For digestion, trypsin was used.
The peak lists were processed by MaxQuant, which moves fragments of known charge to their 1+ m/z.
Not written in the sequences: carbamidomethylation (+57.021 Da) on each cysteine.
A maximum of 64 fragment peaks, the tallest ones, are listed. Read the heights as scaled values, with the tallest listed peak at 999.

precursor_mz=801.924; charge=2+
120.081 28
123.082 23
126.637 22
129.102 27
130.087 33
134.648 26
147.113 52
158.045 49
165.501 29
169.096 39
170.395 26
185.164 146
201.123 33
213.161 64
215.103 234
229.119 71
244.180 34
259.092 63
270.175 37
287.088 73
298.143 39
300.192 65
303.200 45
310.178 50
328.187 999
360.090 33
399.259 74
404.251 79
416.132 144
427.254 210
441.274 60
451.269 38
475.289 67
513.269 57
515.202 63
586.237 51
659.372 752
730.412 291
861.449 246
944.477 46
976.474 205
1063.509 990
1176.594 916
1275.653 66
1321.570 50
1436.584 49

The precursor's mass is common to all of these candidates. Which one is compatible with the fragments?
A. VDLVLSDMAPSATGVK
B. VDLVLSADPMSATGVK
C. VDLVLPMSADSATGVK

Pick A, VDLVLSDMAPSATGVK.

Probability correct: 0.99
Peak labels: y1-H2O (129.102); y1-NH3 (130.087); y1 (147.113); internal AP (169.096); internal LV-CO (185.164); internal LS (201.123); internal LV (213.161); b2 (215.103); internal DL (229.119); a3 (300.192); y3 (303.200); b3-H2O (310.178); b3 (328.187); a4 (399.259); y4 (404.251); b4 (427.254); internal DLVL (441.274); y5 (475.289); internal PSATGV (513.269); y7 (659.372); y8 (730.412); y9 (861.449); b9 (944.477); y10 (976.474); y11 (1063.509); y12 (1176.594); y13 (1275.653)